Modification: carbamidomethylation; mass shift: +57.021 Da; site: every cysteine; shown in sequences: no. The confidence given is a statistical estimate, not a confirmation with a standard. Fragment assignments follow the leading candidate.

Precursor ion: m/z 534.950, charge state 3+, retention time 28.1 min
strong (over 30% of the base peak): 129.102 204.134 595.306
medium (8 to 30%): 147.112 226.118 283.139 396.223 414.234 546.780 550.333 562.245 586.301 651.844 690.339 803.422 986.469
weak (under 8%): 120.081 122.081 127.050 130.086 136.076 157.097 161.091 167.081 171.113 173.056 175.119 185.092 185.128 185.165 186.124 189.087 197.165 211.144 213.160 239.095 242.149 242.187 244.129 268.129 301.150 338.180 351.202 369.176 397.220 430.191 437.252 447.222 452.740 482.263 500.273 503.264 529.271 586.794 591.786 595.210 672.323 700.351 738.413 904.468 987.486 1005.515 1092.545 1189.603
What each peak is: y1 +K (147.11) | y2 +G (204.13) | y4 +QD (447.22) | y5 +D (562.25) | y6 +K (690.34) | y7 +L (803.42) | y8 +T (904.47) | y8^2 (452.74) | y9 +T (1005.52) | y9^2 (503.26) | y10 +S (1092.55) | y10^2 (546.78) | y11 +P (1189.60) | y11^2 (595.31) | y12^2 +L (651.84) | b2 +GD (173.06) | b3 +K (301.15) | b4 +L (414.23) | b13^2 (700.35) | y1-18 (129.10) | y1-17 (130.09) | y2-18 (186.12) | y4-17 (430.19) | y6-18 (672.32) | y11-18^2 (586.30) | y11-17^2 (586.79) | b3-18 (283.14) | b4-18 (396.22) | p-17^3 (529.27) | internal-PS-28 (157.10) | internal-ST-28 (161.09) | internal-PS-18 (167.08) | internal-PS (185.09) | internal-ST (189.09) | internal-LP (211.14) | internal-KL (242.19) | internal-DK (244.13) | internal-PSTTL (500.27)
Plausible peptides:
1. GDKLPSTTLKDQDGK: 99%
Molecular formula: C67H115N19O26
Calculated mass: 1601.8261 Da
Explained intensity: 79%
Bonds covered: 12 of 14
Residues whose order the peaks leave open: G1-D2, Q12-D13

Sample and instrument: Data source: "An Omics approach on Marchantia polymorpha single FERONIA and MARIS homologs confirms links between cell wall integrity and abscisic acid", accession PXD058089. Derived from Marchantia polymorpha. Sample details: run type: fraction series; material: thallus with rhizoids; pooled conditions: Tak-1, Tak-2, Mpfer-1, Mpmri-1; extract: strong cation exchange fractionation; fraction: SCX fraction 6. The peptides come from proteins digested with trypsin. MS/MS on Q Exactive Plus, fragmentation by HCD.